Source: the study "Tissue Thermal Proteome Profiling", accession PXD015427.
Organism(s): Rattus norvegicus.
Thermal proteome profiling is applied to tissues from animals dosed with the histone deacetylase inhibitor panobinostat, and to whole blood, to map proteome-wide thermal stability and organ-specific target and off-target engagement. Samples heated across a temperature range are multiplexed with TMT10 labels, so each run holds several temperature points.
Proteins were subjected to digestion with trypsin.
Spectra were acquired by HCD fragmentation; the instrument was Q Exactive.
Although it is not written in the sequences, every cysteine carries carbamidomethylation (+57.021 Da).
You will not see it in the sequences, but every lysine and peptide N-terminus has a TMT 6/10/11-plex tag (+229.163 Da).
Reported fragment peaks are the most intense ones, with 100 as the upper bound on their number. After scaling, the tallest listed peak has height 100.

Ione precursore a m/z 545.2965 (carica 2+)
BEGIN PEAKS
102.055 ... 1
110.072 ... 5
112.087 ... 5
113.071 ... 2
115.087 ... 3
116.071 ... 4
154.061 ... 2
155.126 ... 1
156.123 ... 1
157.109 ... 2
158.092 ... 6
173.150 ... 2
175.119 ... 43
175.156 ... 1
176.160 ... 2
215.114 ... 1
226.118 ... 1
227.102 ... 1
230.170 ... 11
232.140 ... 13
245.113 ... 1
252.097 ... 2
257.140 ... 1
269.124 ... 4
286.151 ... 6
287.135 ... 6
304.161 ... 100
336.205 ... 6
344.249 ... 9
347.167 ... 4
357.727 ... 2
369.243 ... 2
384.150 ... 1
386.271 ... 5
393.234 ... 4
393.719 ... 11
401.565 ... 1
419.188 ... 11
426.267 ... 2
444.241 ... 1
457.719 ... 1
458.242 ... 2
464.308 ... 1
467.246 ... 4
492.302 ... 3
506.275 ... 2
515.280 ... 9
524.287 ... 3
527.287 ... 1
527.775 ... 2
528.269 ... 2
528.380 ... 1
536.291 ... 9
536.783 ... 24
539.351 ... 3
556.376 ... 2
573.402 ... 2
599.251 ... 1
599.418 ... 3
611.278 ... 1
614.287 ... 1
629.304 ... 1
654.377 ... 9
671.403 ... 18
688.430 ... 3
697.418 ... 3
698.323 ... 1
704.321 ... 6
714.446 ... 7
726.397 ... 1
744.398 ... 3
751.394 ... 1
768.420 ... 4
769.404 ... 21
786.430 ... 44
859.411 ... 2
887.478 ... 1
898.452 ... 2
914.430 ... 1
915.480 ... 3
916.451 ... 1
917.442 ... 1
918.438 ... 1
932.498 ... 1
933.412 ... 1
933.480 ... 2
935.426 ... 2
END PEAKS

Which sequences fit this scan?
  RGLDDER, probability 0.98

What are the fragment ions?
imm. E 102.055, imm. R-NH3 112.087, y1-H2O+ 157.109, y1-NH3+ 158.092, y1+ 175.119, whole tag 230.170, y2-H2O+ 286.151, y2-NH3+ 287.135, y2+ 304.161, b4++ 336.205, b1+ 386.271, b5++ 393.719, y3+ 419.188, b2-NH3+ 426.267, b6++ 458.242, a3+ 528.380, parent-H2O++ 536.291, parent-NH3++ 536.783, b3-NH3+ 539.351, b3+ 556.376, b4-NH3+ 654.377, b4+ 671.403, y6+ 704.321, b5-H2O+ 768.420, b5-NH3+ 769.404, b5+ 786.430, a6+ 887.478, b6-NH3+ 898.452, b6+ 915.480

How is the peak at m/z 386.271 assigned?
The ion at m/z 386.271 is b1+, corresponding to the first residue (R), charge 1+.

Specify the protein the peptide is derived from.
Eukaryotic translation initiation factor 3 subunit A (Eif3a, Q1JU68), residues 1030 to 1036.

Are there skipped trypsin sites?
1 missed, following R1.